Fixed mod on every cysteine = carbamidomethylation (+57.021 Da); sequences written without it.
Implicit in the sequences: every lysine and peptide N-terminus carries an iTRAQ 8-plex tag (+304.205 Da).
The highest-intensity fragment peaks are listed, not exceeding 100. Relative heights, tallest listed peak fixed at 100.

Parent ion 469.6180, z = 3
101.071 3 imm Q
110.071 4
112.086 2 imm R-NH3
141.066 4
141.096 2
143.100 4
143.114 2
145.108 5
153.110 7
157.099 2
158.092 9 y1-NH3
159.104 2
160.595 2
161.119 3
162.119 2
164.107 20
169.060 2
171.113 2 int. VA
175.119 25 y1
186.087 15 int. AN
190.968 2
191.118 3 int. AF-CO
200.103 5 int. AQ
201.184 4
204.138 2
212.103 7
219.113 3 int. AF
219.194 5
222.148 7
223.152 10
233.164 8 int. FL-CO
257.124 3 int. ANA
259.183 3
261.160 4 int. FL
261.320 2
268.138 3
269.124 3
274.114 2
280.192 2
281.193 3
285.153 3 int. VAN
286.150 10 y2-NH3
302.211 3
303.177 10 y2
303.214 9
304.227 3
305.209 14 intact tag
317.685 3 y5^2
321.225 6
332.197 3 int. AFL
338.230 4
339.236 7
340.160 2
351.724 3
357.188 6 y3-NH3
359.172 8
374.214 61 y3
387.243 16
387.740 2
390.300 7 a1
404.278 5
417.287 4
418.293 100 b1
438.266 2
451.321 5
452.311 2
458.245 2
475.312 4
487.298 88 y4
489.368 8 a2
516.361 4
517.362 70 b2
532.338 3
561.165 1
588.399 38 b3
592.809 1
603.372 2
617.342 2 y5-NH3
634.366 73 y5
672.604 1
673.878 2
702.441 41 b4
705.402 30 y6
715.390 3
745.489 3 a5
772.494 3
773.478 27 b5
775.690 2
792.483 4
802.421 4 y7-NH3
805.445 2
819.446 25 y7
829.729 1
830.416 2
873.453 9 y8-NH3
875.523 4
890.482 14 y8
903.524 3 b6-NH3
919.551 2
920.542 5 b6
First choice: LVANAFLAQR
Conf.: 99%
Modified residues: only the fixed ones
Elemental formula: C57[13C]7H107N18[15N]O16
Calculated mass: 1405.8348 Da
Share of listed intensity explained: 76%
Protein match: UDP-glucose 6-dehydrogenase (PTTT1_LOCUS43523, A0A8J9SGH1)
Protein positions: 191-200
Measured neutral mass: 1405.832 Da

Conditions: Sample from Phaeodactylum tricornutum. Conditions of this sample: material: cells. Cleaved with trypsin. The instrument in this experiment was LTQ Orbitrap Velos.